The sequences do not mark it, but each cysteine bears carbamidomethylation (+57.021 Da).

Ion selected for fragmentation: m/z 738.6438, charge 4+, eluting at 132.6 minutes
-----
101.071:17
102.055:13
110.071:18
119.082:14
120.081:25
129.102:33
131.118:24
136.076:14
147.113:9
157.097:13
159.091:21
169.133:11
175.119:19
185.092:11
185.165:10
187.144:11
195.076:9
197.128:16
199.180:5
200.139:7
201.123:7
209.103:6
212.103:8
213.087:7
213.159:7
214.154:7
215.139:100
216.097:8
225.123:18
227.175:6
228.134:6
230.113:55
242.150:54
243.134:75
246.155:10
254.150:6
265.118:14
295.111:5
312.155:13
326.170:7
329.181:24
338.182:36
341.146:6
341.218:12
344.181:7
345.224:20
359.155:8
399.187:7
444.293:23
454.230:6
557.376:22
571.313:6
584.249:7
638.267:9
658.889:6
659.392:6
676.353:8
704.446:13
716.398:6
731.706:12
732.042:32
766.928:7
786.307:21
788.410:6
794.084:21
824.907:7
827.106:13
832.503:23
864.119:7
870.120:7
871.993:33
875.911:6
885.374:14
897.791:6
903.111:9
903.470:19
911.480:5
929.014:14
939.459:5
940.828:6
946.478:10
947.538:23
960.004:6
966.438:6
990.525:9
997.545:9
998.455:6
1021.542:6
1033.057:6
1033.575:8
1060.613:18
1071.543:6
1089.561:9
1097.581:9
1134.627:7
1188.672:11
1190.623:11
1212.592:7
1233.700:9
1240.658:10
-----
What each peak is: 175.119 = y1 +R; 246.155 = y2 +A; 345.224 = y3 +V; 444.293 = y4 +V; 557.376 = y5 +L; 704.446 = y6 +F; 832.503 = y7 +Q; 947.538 = y8 +D; 1060.613 = y9 +I; 1188.672 = y10 +Q; 658.889 = y11^2 +K; 716.398 = y12^2 +D; 766.928 = y13^2 +T; 871.993 = y15^2 +PL; 929.014 = y16^2 +N; 997.545 = y17^2 +H; 1033.057 = y18^2 +A; 1097.581 = y19^2 +E; 1190.623 = y20^2 +W; 794.084 = y20^3; 827.106 = y21^3 +V; 903.470 = y23^3 +TQ; 243.134 = b2 +LE; 344.181 = b3 +T; 571.313 = b5 +QV; 225.123 = b2-18; 326.170 = b3-18; 454.230 = b4-18; 939.459 = b8-18; 215.139 = a2; 185.165 = internal LV-28; 200.139 = internal QV-28; 209.103 = internal AH; 212.103 = internal NP; 213.159 = internal LV; 214.154 = internal QI-28; 228.134 = internal QV; 230.113 = internal TQ; 242.150 = internal QI; 329.181 = internal TQV; 341.146 = internal ETQ-18; 359.155 = internal ETQ; 101.071 = Q immonium; 102.055 = E immonium; 110.071 = H immonium; 120.081 = F immonium; 159.091 = W immonium; 659.392 = y11^2+i
Matches:
- LETQVWEAHNPLTDKQIDQFLVVAR with an M+1 precursor (prob. 90%)
Modified residues: none; Matched intensity: 61%; Source protein: Metastasis-associated protein MTA1 (MTA1, Q13330); Location: 194-218; Neutral mass: 2950.546 Da (M+1 peak); Stretches of unproven order: L1-E2, P11-L12

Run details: Species: Homo sapiens. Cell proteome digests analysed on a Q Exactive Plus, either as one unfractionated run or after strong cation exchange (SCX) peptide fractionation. Experimental condition: method: strong cation exchange fractionation; extract: strong cation exchange peptide fraction; fraction: SCX fraction X. Proteins were subjected to digestion with trypsin. Peptides were fragmented with HCD.